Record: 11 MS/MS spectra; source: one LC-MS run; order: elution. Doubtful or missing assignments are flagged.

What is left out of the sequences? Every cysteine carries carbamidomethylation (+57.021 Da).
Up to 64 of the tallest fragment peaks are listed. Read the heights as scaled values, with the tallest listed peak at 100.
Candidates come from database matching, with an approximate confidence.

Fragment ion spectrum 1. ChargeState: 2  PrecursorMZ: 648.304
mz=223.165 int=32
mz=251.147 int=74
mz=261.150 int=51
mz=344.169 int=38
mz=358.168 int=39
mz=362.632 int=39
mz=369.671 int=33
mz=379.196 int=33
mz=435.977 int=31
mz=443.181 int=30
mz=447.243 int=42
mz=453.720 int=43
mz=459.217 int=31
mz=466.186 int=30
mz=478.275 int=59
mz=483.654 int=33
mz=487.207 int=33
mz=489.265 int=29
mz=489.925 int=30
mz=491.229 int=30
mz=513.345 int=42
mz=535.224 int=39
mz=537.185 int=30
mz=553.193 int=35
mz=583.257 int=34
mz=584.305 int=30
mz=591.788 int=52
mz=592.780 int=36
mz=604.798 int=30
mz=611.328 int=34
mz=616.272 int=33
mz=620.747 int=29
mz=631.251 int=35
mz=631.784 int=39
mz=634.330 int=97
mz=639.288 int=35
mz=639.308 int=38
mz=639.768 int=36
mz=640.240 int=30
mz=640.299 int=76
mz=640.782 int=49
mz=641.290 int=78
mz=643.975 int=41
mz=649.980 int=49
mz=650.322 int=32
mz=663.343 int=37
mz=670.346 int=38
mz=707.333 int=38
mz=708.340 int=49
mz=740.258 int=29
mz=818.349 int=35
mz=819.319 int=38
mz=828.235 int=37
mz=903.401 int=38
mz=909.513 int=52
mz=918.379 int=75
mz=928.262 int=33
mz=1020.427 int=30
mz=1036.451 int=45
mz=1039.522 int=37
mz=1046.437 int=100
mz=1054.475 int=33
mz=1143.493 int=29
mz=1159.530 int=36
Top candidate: no reliable match
Observed mass: 1294.593 Da

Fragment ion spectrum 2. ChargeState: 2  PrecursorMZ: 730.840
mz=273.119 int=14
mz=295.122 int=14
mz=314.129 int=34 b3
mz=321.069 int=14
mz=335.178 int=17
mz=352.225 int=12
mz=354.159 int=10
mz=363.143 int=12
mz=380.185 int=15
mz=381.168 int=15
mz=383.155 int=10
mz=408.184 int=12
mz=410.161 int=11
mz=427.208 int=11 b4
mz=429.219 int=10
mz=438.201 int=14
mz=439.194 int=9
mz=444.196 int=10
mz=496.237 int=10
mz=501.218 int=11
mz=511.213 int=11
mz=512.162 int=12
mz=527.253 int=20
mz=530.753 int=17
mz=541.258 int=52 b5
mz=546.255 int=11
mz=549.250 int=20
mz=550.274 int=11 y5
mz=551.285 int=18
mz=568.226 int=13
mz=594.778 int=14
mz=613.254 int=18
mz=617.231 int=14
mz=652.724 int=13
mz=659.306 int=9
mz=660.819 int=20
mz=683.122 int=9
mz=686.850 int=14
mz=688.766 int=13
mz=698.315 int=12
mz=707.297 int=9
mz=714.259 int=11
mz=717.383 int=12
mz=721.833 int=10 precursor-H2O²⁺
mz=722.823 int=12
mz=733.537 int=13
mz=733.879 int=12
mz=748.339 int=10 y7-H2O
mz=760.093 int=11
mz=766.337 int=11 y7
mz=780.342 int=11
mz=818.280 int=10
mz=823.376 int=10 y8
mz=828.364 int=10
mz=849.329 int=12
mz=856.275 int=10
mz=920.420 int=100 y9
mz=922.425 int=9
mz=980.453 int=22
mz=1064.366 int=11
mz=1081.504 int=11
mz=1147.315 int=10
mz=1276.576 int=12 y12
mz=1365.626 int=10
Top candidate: PSELNPGSESQSTK
Match confidence: probable, 85%
Other possibilities: other, outside chance, 15%
Molecular formula: C59H97N17O26
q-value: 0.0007
Observed mass: 1459.665 Da

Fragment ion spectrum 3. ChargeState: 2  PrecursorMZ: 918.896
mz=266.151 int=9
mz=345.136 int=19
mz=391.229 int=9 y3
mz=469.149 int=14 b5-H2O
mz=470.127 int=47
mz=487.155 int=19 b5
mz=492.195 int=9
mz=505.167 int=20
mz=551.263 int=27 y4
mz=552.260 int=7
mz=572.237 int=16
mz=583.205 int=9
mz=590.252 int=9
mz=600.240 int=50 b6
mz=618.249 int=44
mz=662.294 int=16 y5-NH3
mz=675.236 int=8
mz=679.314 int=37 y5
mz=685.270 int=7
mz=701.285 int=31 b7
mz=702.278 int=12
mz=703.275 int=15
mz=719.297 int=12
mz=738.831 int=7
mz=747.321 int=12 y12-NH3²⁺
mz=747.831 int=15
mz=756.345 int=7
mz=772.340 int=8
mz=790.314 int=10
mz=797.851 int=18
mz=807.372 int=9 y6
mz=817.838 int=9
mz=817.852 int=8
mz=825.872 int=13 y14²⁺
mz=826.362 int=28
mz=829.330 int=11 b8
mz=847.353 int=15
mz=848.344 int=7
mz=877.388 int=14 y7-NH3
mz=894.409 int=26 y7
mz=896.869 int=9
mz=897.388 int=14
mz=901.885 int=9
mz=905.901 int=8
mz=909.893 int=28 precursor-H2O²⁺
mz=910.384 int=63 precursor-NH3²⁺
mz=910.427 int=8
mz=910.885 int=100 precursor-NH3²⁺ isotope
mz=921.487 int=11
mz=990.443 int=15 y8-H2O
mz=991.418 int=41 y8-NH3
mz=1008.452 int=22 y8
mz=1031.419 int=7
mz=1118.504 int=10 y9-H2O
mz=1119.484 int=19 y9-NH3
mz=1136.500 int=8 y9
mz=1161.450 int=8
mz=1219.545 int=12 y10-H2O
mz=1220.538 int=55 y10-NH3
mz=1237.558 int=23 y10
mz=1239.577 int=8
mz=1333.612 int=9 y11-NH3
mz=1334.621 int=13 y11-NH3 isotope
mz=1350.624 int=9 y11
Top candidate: GEGT(-18.01)CITQNSQQCMLK
Match confidence: uncertain, 55%
Other possibilities: GEGTCIT(-18.01)QNSQQCMLK, outside chance, 15%; GE(-18.01)GTCITQNSQQCMLK, outside chance, 15%
These differ only in where the modification sits.
Observed mass: 1835.777 Da

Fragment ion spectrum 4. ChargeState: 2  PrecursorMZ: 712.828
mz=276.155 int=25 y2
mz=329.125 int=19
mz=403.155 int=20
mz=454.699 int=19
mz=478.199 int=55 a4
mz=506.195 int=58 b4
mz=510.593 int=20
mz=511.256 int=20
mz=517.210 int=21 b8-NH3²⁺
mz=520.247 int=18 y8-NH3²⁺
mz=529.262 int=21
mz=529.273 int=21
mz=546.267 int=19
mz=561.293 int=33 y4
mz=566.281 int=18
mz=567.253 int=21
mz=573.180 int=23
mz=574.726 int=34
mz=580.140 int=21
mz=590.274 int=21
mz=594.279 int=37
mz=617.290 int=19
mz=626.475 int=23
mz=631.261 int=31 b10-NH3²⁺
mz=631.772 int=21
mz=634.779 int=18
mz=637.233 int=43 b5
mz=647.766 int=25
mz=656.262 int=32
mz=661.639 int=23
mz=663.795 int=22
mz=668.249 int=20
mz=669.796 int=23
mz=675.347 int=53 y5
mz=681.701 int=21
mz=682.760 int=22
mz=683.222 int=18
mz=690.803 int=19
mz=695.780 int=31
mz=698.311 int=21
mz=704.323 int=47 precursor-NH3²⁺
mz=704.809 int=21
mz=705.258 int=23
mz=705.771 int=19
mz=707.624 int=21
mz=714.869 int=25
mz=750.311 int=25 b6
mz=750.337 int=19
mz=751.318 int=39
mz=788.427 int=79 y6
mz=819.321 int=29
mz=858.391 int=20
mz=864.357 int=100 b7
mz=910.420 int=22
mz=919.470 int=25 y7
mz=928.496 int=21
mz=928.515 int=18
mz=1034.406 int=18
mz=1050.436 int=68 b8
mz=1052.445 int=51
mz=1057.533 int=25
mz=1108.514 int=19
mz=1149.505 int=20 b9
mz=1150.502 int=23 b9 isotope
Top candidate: (-18.01)-EQEHMINWVEK
Match confidence: uncertain, 40%
Other possibilities: other, uncertain, 60%
Observed mass: 1423.641 Da

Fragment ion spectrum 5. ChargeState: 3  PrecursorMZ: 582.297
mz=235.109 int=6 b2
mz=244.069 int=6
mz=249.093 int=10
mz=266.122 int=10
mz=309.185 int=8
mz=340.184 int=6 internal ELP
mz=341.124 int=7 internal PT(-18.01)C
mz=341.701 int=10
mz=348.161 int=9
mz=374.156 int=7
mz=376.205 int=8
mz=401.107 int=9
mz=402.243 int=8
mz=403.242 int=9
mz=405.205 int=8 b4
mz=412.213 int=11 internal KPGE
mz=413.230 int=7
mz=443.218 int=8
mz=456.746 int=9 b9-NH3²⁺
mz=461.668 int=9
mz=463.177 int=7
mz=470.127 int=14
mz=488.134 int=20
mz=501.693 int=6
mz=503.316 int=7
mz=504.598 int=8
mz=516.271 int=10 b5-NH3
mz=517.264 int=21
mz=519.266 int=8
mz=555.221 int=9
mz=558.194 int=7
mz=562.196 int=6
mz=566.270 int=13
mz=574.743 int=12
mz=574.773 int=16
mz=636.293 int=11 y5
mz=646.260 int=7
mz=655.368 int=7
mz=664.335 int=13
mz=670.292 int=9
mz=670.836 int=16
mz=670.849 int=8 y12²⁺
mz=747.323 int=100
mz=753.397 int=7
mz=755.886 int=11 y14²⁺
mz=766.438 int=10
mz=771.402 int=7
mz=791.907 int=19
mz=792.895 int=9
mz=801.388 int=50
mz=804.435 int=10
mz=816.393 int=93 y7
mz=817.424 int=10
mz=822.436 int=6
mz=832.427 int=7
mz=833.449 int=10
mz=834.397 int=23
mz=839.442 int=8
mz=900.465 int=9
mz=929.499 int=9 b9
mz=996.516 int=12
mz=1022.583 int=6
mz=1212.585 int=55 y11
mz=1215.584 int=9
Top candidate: YAGLKPGELPT(-18.01)CESLK
Match confidence: outside chance, 25%
Other possibilities: YAGLKPGE(-18.01)LPTCESLK, outside chance, 5%; other, favoured, 70%
These differ only in where the modification sits.
Observed mass: 1743.869 Da

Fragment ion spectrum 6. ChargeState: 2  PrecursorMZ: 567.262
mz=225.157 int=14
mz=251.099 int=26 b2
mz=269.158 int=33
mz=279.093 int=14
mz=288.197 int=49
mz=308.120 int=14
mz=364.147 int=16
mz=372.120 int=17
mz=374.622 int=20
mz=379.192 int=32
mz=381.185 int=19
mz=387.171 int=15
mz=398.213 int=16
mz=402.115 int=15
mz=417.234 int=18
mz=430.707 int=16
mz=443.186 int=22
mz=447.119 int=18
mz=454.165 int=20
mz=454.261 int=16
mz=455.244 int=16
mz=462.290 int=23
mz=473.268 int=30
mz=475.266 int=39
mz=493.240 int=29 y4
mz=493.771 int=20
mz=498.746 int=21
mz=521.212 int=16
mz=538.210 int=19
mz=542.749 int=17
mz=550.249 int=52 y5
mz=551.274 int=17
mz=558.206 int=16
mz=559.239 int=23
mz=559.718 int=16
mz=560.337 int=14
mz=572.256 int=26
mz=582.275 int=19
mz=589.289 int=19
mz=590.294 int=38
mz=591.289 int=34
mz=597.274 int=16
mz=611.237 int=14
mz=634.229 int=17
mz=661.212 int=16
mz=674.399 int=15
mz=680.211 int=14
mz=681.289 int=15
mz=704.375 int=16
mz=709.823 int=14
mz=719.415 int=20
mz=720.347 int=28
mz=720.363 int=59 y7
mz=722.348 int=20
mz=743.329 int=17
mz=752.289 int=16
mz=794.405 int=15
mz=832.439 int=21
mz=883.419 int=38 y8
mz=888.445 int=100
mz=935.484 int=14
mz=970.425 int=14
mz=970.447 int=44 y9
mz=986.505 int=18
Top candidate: YSYGLGSCVK
Match confidence: probable, 85%
Other possibilities: other, outside chance, 15%
Molecular formula: C50H76N12O16S
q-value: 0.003
Observed mass: 1132.509 Da

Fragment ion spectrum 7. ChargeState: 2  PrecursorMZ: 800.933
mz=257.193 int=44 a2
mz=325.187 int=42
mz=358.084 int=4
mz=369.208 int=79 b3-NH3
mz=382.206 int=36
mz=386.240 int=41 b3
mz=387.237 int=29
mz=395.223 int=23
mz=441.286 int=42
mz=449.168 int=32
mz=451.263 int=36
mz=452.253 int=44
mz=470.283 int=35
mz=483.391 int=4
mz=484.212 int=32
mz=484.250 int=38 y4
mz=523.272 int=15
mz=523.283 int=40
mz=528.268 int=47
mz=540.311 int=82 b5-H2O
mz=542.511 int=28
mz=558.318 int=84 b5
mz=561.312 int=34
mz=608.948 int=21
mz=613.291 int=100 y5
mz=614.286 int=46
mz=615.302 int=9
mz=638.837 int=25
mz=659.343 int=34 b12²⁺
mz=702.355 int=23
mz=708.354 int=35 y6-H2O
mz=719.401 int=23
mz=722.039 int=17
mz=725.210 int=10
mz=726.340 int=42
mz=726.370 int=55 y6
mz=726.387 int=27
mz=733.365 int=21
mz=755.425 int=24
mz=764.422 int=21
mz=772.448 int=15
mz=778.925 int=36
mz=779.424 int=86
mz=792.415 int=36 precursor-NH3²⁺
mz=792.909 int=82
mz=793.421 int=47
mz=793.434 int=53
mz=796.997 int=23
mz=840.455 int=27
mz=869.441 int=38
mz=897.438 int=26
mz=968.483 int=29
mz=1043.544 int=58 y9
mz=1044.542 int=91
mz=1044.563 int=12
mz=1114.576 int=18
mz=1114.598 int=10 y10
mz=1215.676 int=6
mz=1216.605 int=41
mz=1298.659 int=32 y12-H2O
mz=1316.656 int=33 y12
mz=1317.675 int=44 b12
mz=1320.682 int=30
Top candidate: K(+43.01)ITTAGFIIEAEHK
Match confidence: probable, 90%
Other possibilities: -
Molecular formula: C72H117N19O22
Observed mass: 1599.851 Da

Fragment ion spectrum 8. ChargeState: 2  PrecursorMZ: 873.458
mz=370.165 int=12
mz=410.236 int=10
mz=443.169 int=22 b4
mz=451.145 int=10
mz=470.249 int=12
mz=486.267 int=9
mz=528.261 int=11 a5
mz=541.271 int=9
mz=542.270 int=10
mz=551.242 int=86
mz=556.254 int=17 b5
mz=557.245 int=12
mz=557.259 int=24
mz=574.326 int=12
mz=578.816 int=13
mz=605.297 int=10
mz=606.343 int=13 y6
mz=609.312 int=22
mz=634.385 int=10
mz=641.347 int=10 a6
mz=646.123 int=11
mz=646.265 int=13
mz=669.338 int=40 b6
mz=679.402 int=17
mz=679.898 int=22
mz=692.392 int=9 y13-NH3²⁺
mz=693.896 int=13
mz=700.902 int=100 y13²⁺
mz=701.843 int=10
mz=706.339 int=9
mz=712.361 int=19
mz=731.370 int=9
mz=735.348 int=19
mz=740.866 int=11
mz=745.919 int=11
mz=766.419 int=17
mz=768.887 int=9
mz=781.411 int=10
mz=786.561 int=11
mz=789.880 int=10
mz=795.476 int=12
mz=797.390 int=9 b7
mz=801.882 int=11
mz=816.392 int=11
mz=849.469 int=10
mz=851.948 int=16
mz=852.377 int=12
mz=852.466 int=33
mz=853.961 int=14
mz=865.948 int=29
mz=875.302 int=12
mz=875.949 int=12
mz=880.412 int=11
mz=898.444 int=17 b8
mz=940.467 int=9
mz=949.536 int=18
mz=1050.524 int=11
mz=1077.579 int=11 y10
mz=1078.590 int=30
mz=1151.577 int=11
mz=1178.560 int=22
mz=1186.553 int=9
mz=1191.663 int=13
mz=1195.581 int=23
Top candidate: DTEPLIQTAK(+43.01)TTLGSK
Match confidence: outside chance, 30%
Other possibilities: DTEPLIQTAKTTLGSK(+43.01), outside chance, 10%; other, uncertain, 60%
These differ only in where the modification sits.
Observed mass: 1744.901 Da

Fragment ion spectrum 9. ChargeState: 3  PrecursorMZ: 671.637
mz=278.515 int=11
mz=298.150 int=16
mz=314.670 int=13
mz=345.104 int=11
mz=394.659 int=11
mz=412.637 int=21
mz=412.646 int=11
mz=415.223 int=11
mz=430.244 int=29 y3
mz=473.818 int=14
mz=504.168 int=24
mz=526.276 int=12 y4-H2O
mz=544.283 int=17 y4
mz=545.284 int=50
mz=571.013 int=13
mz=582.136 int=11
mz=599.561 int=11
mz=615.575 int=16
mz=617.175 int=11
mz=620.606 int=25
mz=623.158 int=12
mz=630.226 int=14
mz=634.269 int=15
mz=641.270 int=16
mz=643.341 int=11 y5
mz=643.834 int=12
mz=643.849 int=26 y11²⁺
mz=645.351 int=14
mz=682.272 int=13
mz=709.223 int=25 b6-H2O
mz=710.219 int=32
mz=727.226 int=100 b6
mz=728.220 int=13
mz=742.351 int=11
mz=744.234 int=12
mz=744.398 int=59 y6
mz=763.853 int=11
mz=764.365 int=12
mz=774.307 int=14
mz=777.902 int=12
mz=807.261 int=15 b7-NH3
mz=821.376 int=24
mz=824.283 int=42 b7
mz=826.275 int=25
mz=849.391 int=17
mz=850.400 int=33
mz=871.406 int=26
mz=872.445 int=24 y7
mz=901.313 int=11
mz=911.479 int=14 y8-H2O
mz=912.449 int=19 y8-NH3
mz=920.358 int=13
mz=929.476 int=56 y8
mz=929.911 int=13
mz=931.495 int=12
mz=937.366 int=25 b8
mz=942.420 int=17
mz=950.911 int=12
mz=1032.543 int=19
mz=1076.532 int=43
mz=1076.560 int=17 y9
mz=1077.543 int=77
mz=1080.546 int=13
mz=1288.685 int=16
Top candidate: SYDCSNPLFGQTVNPWK
Match confidence: probable, 90%
Other possibilities: -
Molecular formula: C90H129N23O28S
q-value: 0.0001
Observed mass: 2011.889 Da

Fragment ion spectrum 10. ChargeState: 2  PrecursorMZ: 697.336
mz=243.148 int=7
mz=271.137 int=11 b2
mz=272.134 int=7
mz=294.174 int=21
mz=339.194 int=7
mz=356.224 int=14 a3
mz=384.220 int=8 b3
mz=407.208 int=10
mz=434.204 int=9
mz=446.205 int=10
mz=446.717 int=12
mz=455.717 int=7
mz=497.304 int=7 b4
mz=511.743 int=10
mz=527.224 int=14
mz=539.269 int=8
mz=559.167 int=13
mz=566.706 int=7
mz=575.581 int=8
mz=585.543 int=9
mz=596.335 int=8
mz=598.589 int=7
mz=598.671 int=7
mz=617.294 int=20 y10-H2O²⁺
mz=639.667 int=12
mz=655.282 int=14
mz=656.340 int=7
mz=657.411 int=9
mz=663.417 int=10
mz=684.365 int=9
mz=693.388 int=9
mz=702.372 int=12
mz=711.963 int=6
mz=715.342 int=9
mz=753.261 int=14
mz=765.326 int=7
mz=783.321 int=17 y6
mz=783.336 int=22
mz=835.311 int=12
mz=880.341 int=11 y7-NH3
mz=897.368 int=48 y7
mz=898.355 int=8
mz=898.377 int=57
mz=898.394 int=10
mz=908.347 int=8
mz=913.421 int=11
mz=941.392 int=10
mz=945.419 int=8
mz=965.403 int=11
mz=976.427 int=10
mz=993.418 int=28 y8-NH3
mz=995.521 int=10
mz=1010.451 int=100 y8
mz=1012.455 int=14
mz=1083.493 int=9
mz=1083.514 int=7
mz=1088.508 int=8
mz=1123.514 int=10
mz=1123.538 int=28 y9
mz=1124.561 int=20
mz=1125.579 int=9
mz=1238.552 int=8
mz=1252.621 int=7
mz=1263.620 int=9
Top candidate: (+43.01)-VQIINDMNEFK
Match confidence: uncertain, 40%
Other possibilities: other, uncertain, 60%
Observed mass: 1392.657 Da

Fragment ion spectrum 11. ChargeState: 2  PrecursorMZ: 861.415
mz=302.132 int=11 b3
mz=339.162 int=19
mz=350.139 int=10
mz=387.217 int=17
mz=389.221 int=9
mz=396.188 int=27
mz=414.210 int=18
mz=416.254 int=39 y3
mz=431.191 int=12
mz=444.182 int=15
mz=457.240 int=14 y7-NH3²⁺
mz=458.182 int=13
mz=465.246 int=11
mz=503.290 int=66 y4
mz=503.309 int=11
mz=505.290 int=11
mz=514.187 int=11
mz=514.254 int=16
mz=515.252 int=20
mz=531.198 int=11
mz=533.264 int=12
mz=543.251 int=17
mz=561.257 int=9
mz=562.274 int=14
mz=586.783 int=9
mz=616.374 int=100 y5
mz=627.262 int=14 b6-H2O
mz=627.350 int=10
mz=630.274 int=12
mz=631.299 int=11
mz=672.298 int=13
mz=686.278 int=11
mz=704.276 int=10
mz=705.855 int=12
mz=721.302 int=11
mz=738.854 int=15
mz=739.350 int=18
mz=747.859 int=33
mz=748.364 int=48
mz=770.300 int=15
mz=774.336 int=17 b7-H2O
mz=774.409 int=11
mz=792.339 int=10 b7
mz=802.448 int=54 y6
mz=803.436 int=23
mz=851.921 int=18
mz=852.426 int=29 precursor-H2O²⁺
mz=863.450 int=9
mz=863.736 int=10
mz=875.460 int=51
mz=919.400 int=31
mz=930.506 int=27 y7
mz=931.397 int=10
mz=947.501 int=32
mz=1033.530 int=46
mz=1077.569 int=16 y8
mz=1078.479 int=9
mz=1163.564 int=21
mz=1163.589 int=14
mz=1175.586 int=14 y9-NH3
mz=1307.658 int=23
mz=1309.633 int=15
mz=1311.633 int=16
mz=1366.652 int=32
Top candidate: VSDLN(+0.98)DFQWISQLR
Match confidence: probable, 85%
Other possibilities: VSDLNDFQWISQLR with an M+1 precursor, outside chance, 10%
A deamidated peptide is hard to tell from a heavier isotope of the unmodified one.
Molecular formula: C77H116N20O25
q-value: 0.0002
Observed mass: 1720.815 Da

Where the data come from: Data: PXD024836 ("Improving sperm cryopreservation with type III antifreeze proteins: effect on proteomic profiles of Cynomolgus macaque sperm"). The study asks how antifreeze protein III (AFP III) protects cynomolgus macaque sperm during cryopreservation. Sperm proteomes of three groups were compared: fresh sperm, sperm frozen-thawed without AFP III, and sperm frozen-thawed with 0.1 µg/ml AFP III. Sample details: organism: Macaca fascicularis; material: sperm. Proteolytic enzyme: trypsin. The spectra were recorded on timsTOF Pro.